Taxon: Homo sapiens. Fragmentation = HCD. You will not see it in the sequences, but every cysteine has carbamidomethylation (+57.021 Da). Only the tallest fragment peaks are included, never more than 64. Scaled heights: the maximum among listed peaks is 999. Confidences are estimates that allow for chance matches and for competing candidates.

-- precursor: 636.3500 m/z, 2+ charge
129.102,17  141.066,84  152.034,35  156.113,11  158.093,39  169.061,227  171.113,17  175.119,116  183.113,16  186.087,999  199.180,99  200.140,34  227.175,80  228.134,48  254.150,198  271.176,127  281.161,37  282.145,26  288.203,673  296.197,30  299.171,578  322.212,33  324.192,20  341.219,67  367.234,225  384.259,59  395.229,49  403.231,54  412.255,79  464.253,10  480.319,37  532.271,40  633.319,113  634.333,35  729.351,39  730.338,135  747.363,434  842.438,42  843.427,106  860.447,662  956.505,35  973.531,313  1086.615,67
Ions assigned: y1+ at 175.12; y2+ at 288.20; y3+ at 403.23; y4+ at 532.27; y5+ at 633.32; y6+ at 747.36; y7+ at 860.45; y8+ at 973.53; y9+ at 1086.62; b2+ at 186.09; b3+ at 299.17; b4+ at 412.26; y6-H2O+ at 729.35; y6-NH3+ at 730.34; y7-H2O+ at 842.44; y7-NH3+ at 843.43; y8-NH3+ at 956.51; b2-NH3+ at 169.06; b3-H2O+ at 281.16; b3-NH3+ at 282.15; b4-NH3+ at 395.23; a2+ at 158.09; a3+ at 271.18; a4+ at 384.26; LL-CO internal at 199.18; NL-CO internal at 200.14; LL internal at 227.18; NL internal at 228.13; NLL internal at 341.22
Ranking:
#1 ANLLLNTEDLR | secure
Modifications: none | Chemical formula: C54H94N16O19 | Calculated mass: 1270.6881 Da | Precursor error: -2.1 ppm | Bond coverage: 9 of 10 | Protein match: Ribokinase (RBKS, Q9H477) | Position in protein: 127-137 | Species: Homo sapiens | Observed mass: 1270.685 Da | Order not shown by the fragments: A1-N2